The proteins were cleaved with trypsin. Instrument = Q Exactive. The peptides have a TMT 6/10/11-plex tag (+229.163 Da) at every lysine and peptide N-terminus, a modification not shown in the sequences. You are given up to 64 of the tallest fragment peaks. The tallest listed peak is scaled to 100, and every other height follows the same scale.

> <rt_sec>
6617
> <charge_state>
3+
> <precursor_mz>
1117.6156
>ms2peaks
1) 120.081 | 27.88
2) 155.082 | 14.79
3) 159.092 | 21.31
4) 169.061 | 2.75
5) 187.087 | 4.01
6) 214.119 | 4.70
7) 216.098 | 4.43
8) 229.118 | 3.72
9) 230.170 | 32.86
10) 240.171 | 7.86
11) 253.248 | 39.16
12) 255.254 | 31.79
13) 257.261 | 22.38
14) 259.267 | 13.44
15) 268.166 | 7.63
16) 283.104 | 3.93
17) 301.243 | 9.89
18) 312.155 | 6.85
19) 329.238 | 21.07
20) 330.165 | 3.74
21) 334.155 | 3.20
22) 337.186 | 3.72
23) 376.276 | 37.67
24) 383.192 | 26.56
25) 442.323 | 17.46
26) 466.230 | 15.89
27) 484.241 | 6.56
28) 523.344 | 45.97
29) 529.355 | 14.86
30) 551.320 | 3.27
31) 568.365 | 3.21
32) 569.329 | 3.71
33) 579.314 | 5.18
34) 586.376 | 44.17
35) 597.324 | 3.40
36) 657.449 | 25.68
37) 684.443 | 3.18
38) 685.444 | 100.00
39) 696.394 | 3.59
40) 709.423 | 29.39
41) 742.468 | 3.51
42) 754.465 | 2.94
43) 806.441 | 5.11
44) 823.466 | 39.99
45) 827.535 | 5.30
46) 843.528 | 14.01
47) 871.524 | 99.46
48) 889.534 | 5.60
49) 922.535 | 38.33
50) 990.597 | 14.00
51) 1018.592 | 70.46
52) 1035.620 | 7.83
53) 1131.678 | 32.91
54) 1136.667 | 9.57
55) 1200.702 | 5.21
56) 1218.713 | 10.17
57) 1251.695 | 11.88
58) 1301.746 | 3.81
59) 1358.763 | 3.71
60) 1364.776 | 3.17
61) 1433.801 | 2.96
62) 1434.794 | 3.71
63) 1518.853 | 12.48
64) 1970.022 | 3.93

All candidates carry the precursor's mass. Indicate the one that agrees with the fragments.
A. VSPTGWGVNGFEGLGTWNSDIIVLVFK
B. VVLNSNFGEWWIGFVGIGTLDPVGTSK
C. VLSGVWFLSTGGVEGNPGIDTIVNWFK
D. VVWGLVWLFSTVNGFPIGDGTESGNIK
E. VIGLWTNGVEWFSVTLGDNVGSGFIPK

C (VLSGVWFLSTGGVEGNPGIDTIVNWFK). Matched b and y ions stand at 3 for A, 3 for B, 20 for C, 2 for D and 3 for E.

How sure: 99%
Ion assignments:
685.444,b5
871.524,b6
1018.592,b7
523.344,y2
586.376,b4
823.466,y4
922.535,y5
376.276,y1
1131.678,b8
230.170,tag ion
709.423,y3
120.081,imm. F
383.192,internal-PGID
657.449,a5
159.092,imm. W
329.238,b1
442.323,b2
529.355,b3
155.082,internal-PG
843.528,a6
990.597,a7
1518.853,y11
1251.695,y8
1218.713,b9
301.243,a1
1136.667,y7
1035.620,y6
268.166,internal-PGI
312.155,internal-IDT-H2O
484.241,internal-PGIDT
1200.702,b9-H2O
806.441,y4-NH3
214.119,internal-VN
216.098,internal-TGG
1970.022,b18-NH3
1301.746,b10-H2O
330.165,internal-IDT
229.118,internal-VE
1358.763,b11-H2O
1434.794,b12+i
597.324,internal-PGIDTI
568.365,b4-H2O
334.155,internal-WF
1364.776,y9
1433.801,b12